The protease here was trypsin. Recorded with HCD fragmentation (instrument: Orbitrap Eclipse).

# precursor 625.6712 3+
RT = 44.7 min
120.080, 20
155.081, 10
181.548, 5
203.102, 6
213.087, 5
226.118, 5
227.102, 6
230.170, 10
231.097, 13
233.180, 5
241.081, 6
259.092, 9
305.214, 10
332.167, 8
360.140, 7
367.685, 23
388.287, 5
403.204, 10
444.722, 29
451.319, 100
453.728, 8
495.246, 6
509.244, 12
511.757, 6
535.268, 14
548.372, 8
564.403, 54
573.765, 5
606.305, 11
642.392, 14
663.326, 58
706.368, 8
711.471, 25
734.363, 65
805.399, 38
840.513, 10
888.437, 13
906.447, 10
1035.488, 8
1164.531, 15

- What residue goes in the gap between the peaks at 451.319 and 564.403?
  The match is leucine or isoleucine (L/I): gap 113.084, residue mass 113.084.

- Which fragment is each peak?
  {"y1 +K(tmtpro)": 451.32, "y2 +I": 564.40, "y3 +F": 711.47, "y4 +E": 840.51, "b2 +(tmtpro)-DN(deam)": 535.27, "b3 +A": 606.31, "b4 +G": 663.33, "b5 +A": 734.36, "b6 +A": 805.40, "b7 +T": 906.45, "b8 +E": 1035.49, "b9 +E": 1164.53, "b7-18": 888.44, "a5": 706.37, "int. TE-28": 203.10, "int. TE-18": 213.09, "int. TE": 231.10, "int. EE-18": 241.08, "int. EE": 259.09, "int. TEE": 360.14, "imm F": 120.08, "intact tag": 305.21}

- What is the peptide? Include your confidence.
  {"(tmtpro)-DN(deam)AGAATEEFIK(tmtpro)": "98%"}

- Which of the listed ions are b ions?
  b2, b3, b4, b5, b6, b7, b8 and b9.

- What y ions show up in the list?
  y1, y2, y3 and y4.

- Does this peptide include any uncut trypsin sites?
  No.